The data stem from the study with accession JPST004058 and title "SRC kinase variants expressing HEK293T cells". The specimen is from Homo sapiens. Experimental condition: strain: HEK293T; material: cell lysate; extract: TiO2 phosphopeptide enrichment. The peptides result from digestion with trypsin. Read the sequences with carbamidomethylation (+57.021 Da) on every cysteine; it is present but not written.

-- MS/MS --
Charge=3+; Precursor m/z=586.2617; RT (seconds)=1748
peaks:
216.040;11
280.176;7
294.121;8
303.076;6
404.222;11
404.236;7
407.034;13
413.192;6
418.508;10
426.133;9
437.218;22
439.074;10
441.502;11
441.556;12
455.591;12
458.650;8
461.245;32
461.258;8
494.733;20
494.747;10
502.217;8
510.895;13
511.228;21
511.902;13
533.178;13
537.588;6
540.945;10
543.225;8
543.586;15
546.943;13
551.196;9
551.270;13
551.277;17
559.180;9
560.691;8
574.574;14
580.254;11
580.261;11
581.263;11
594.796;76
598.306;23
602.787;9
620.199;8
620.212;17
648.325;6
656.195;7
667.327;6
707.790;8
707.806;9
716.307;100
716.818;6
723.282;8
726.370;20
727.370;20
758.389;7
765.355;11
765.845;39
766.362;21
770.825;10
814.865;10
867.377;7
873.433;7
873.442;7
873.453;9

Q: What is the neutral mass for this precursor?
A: 1755.763 Da, from (m/z − 1.00728) × 3.

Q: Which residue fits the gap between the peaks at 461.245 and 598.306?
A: Spacing 137.061 -> histidine (H), residue mass 137.059.

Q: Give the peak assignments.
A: 404.222 is y4 | 461.245 is y5 +G | 598.306 is y6 +H | 726.370 is y7 +Q | 873.433 is y8 +F | 437.218 is y8++ | 494.733 is y9++ +D | 551.277 is y10++ +L | 594.796 is y11++ +S | 716.307 is y12++ +Y(ph) | 765.845 is y13++ +V | 510.895 is y13+++ | 707.790 is y12-NH3++ | 551.196 is b4-H2O | 580.261 is precursor-H2O+++ | 413.192 is internal FQH | 543.225 is internal VY(ph)SL | 559.180 is internal Y(ph)SLD | 511.228 is y13+++ M+1

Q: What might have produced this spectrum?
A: EPVY(ph)SLDFQHGTAGR, 0.98